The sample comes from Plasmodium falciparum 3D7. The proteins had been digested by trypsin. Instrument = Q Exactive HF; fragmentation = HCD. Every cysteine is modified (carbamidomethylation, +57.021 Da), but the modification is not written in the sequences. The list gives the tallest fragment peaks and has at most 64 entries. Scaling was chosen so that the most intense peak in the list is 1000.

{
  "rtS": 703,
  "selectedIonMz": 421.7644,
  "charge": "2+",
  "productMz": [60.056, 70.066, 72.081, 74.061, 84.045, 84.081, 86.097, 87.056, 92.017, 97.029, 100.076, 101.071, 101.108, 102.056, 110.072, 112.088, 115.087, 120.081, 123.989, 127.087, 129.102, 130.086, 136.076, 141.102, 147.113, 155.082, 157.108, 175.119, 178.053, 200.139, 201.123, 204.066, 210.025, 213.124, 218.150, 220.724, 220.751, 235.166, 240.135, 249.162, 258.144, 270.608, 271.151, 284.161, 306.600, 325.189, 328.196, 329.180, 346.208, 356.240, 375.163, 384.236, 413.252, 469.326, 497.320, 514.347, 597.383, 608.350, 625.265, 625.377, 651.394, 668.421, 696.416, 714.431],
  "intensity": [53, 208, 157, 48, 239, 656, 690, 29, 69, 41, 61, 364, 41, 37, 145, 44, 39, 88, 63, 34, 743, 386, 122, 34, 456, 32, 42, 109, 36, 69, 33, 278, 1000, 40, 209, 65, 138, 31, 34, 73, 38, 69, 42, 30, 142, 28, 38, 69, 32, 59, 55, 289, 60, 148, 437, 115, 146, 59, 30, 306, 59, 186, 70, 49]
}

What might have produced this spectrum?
{"RNLLQAK": "99%"}

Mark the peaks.
147.11 -> y1, 218.15 -> y2, 346.21 -> y3, 271.15 -> b2, 384.24 -> b3, 497.32 -> b4, 249.16 -> b4^2, 625.38 -> b5, 696.42 -> b6, 129.10 -> y1-H2O, 130.09 -> y1-NH3, 200.14 -> y2-H2O, 201.12 -> y2-NH3, 328.20 -> y3-H2O, 329.18 -> y3-NH3, 608.35 -> b5-NH3, 356.24 -> a3, 469.33 -> a4, 597.38 -> a5, 668.42 -> a6, 413.25 -> parent-NH3^2, 84.05 -> imm(Q-NH3), 84.08 -> imm(K-NH3), 86.10 -> imm(L/I), 87.06 -> imm(N), 101.07 -> imm(Q), 101.11 -> imm(K), 112.09 -> imm(R-NH3)